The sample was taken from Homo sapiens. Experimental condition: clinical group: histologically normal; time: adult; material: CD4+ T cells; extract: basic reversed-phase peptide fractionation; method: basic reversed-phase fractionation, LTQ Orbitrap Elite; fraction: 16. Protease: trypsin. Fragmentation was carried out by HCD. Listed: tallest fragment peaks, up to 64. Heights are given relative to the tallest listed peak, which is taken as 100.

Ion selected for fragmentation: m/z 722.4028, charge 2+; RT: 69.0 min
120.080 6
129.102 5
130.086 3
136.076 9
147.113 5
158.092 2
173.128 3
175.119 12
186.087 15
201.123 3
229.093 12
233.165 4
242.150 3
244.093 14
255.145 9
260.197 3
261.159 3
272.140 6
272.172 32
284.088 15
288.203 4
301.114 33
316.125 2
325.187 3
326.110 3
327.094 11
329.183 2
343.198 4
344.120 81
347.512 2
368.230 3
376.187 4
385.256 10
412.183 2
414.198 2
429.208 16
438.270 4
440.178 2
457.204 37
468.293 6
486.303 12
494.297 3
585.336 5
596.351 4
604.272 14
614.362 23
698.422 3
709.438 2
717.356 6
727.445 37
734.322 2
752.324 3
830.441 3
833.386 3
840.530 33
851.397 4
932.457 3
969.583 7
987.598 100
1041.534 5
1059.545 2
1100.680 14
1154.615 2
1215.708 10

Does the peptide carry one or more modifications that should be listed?
Yes, it has carbamylation on the N-terminus.

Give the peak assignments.
y(1) (175.119) | y(2) (272.172) | y(3) (385.256) | y(4) (486.303) | y(5) (614.362) | y(6) (727.445) | y(7) (840.530) | y(8) (987.598) | y(8)++ (494.297) | y(9) (1100.680) | y(10) (1215.708) | b(2) (229.093) | b(3) (344.120) | b(4) (457.204) | b(5) (604.272) | b(6) (717.356) | b(7) (830.441) | b(9) (1059.545) | y(1)-NH3 (158.092) | y(2)-NH3 (255.145) | y(3)-NH3 (368.230) | y(4)-H2O (468.293) | y(5)-H2O (596.351) | y(6)-H2O (709.438) | y(8)-H2O (969.583) | b(3)-H2O (326.110) | b(3)-NH3 (327.094) | b(4)-NH3 (440.178) | b(9)-H2O (1041.534) | b(10)-H2O (1154.615) | a(3) (316.125) | a(4) (429.208) | internal IF-CO (233.165) | internal IQ (242.150) | internal QD (244.093) | internal IF (261.159) | internal IQT-H2O (325.187) | internal IQT (343.198) | internal DIF (376.187) | imm F (120.080)

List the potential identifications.
[Carbamyl]-GQDIFIIQTIPR (very strong, 99%)

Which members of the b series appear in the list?
b2, b3, b4, b5, b6, b7 and b9.